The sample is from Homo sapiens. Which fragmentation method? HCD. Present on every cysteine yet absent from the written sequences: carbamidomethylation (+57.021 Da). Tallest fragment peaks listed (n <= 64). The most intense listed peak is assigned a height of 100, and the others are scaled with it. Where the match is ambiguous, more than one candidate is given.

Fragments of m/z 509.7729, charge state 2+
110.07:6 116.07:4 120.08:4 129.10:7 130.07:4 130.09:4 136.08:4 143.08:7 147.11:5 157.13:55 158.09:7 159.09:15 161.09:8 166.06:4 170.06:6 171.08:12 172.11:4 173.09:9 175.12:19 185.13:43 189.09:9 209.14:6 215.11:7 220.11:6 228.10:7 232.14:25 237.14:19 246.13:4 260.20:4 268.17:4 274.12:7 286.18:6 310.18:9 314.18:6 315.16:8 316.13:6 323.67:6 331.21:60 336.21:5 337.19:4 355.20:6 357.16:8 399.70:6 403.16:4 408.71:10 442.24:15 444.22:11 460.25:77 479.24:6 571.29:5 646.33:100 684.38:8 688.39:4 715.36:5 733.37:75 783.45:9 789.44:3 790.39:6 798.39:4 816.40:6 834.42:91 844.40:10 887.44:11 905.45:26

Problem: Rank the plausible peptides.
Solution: LATSWEVGR 0.99

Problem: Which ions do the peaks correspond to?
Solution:
| m/z | ion |
|---|---|
| 157.13 | a2+ |
| 158.09 | y1-NH3+ |
| 159.09 | immonium W |
| 161.09 | internal TS-CO |
| 171.08 | internal TS-H2O |
| 173.09 | internal AT |
| 175.12 | y1+ |
| 185.13 | b2+ |
| 189.09 | internal TS |
| 215.11 | y2-NH3+ |
| 232.14 | y2+ |
| 246.13 | internal SW-CO |
| 268.17 | b3-H2O+ |
| 274.12 | internal SW |
| 286.18 | b3+ |
| 314.18 | y3-NH3+ |
| 315.16 | y5-NH3++ |
| 316.13 | internal WE |
| 323.67 | y5++ |
| 331.21 | y3+ |
| 355.20 | b4-H2O+ |
| 408.71 | y7-H2O++ |
| 442.24 | y4-H2O+ |
| 444.22 | y8-H2O++ |
| 460.25 | y4+ |
| 646.33 | y5+ |
| 715.36 | y6-H2O+ |
| 733.37 | y6+ |
| 816.40 | y7-H2O+ |
| 834.42 | y7+ |
| 887.44 | y8-H2O+ |
| 905.45 | y8+ |

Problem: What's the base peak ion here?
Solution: For m/z 646.33, the assignment is y5+: the last 5 residues (WEVGR), charge 1+.

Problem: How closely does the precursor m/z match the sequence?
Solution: That is an error of +6.8 ppm, since the calculated m/z is 509.7694.

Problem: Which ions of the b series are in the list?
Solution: b2 and b3.

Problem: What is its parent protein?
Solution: Coiled-coil domain-containing protein 107 (CCDC107, Q8WV48), residues 239 to 247.